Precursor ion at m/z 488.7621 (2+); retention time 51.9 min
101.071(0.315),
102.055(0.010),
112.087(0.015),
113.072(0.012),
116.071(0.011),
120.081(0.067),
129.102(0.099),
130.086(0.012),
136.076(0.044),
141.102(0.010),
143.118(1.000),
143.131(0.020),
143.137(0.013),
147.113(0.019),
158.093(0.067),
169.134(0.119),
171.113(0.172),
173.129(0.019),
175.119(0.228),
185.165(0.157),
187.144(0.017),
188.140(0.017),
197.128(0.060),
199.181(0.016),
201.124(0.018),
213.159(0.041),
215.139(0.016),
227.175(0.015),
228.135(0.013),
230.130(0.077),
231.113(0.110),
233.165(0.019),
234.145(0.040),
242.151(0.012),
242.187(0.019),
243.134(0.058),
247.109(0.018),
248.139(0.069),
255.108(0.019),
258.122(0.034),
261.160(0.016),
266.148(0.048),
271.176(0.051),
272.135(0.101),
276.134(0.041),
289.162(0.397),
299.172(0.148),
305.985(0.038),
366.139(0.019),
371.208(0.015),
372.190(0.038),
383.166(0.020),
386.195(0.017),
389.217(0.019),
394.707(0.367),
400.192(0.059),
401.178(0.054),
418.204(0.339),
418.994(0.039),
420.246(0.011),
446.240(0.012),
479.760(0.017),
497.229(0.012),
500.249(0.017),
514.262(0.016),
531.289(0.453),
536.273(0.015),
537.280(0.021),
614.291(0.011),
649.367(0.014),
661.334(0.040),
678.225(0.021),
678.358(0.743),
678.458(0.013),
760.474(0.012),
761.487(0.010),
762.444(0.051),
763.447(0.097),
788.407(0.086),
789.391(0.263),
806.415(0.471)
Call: GIQFLENR, almost certain, 99%
Modifications: none; Elemental formula: C43H69N13O13; Theoretical neutral mass: 975.5138 Da; Error: -4.2 ppm; Matched intensity: 79%; Bonds covered: 6 of 7; Species: Clostridioides difficile; Measured neutral mass: 975.510 Da
Peak annotations:
- 101.071: Imm-Q
- 102.055: Imm-E
- 112.087: Imm-R-NH3
- 120.081: Imm-F
- 143.118: a2
- 158.093: y1-NH3
- 171.113: b2
- 175.119: y1
- 215.139: int(LE-CO)
- 233.165: int(FL-CO)
- 242.151: int(IQ)
- 243.134: int(LE)
- 248.139: int(QF-CO)
- 261.160: int(FL)
- 266.148: y4^2+
- 271.176: a3
- 272.135: y2-NH3
- 276.134: int(QF)
- 289.162: y2
- 299.172: b3
- 389.217: int(IQF)
- 394.707: y6-H2O^2+
- 400.192: y3-H2O
- 401.178: y3-NH3
- 418.204: y3
- 446.240: b4
- 479.760: p-H2O^2+
- 514.262: y4-NH3
- 531.289: y4
- 661.334: y5-NH3
- 678.358: y5
- 788.407: y6-H2O
- 789.391: y6-NH3
- 806.415: y6

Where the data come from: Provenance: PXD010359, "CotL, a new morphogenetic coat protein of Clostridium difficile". Sample species: Clostridioides difficile 630. Digestion enzyme: trypsin. Spectra were recorded on Q Exactive HF using HCD fragmentation.